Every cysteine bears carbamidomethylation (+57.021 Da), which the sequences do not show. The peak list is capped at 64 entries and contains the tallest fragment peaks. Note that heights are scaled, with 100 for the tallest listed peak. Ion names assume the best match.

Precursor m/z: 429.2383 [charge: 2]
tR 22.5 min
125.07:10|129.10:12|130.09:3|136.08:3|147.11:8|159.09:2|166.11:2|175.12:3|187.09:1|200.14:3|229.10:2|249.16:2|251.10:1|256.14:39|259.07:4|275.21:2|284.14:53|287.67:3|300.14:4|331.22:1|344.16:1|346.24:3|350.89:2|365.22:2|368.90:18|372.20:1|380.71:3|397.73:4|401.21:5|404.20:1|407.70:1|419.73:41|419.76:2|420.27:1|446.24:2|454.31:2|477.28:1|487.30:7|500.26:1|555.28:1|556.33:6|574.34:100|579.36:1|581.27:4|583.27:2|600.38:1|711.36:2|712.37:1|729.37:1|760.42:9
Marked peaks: y_1-H2O 129.10, y_1-NH3 130.09, y_1 147.11, imm(W) 159.09, internal AK 200.14, internal PM 229.10, a_2 256.14, y_2 275.21, b_2 284.14, y_5 2+ 287.67, internal PMA 300.14, y_3 346.24, y_6-NH3 2+ 372.20, y_6 2+ 380.71, y_4 477.28, a_5 555.28, y_5 574.34, b_5 583.27, b_6 711.36, y_6 760.42
Candidates, best first: {"PWPMAKK": "very strong, 99%"}
Formula: C41H64N10O8S; Calculated monoisotopic mass: 856.4629 Da; Precursor error: -1.0 ppm; Explained intensity: 66%; Bonds covered: 6 of 6; Precursor neutral mass: 856.462 Da; Order taken from the database: none

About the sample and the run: Spectra were acquired by HCD fragmentation. Source: synthetic peptides.